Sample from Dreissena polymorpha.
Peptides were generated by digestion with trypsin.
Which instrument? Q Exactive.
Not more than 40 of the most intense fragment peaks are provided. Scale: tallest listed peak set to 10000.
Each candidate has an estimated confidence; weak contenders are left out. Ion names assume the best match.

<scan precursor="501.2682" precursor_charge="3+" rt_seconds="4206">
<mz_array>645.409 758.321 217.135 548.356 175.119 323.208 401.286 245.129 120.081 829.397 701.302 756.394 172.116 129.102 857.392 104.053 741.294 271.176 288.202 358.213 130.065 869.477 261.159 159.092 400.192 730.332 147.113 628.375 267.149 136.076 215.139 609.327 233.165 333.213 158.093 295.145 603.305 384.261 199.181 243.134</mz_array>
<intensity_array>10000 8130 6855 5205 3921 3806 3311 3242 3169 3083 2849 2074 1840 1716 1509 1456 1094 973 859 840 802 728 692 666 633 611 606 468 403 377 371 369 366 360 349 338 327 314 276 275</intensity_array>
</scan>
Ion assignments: 120.081 [imm(F)], 158.093 [y1-NH3], 159.092 [imm(W)], 175.119 [y1], 217.135 [internal PF-CO], 233.165 [internal FI-CO], 245.129 [internal PF], 261.159 [internal FI], 271.176 [y2-NH3], 288.202 [y2], 323.208 [y5²⁺], 358.213 [internal PFI], 384.261 [y3-NH3], 400.192 [b3], 401.286 [y3], 548.356 [y4], 645.409 [y5], 701.302 [b5], 730.332 [a6], 741.294 [b6-NH3], 758.321 [b6], 829.397 [a7], 857.392 [b7]
Hits:
- NERWDGVPFILR, very strong
Intensity explained: 83%
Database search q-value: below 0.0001